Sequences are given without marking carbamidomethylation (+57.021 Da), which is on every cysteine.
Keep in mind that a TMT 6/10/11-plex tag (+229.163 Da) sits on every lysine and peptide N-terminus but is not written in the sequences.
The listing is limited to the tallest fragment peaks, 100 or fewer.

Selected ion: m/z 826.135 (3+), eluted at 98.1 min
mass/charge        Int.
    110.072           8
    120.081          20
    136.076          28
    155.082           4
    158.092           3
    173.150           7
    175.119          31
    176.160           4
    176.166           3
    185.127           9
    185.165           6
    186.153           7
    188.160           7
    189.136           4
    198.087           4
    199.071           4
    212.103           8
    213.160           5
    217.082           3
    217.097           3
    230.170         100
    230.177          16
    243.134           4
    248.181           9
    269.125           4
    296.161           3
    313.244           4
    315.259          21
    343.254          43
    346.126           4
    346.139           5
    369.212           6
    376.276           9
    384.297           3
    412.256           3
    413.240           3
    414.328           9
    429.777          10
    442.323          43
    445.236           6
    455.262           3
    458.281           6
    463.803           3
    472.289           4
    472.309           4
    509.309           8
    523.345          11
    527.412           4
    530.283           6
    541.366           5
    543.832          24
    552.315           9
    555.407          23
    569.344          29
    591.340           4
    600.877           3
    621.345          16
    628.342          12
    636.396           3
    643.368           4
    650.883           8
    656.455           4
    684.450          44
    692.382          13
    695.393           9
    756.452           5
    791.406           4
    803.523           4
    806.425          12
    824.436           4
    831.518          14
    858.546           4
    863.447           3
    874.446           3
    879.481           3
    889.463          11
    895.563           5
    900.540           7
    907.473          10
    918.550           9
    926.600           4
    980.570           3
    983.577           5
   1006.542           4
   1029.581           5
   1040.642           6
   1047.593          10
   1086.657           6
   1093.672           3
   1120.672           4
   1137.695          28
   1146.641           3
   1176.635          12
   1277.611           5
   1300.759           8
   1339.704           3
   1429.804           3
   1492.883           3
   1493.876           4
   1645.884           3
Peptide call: LVIEFSEEYPNKPPTVR
P(correct): 99%
Elemental formula: C109[13C]8H184N24[15N]2O32
Intensity explained: 62%
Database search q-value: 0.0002
Measured neutral mass: 2475.383 Da
Order not fixed by the main ion series: P14-V16
Ion assignments: 175.119 y1; 472.289 y4; 569.344 y5; 926.600 y6; 463.803 y6++; 1040.642 y7; 1137.695 y8; 1300.759 y9; 650.883 y9++; 1429.804 y10; 1645.884 y12; 343.254 b1; 442.323 b2; 555.407 b3; 684.450 b4; 831.518 b5; 918.550 b6; 1047.593 b7; 1176.635 b8; 1339.704 b9; 158.092 y1-NH3; 455.262 y4-NH3; 552.315 y5-NH3; 1120.672 y8-NH3; 900.540 b6-H2O; 1029.581 b7-H2O; 315.259 a1; 414.328 a2; 527.412 a3; 656.455 a4; 803.523 a5; 185.165 VI-CO internal; 199.071 SE-H2O internal; 212.103 PN internal; 213.160 VI internal; 217.082 SE internal; 243.134 IE internal; 296.161 PPT internal; 346.126 SEE internal; 472.309 NK internal; 120.081 imm(F); 136.076 imm(Y); 230.170 tag ion

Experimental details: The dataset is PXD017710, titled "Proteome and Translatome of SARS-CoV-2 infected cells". Species of origin: Homo sapiens. Digestion of the proteins employed trypsin. Note that the data were acquired on Q Exactive HF with HCD fragmentation.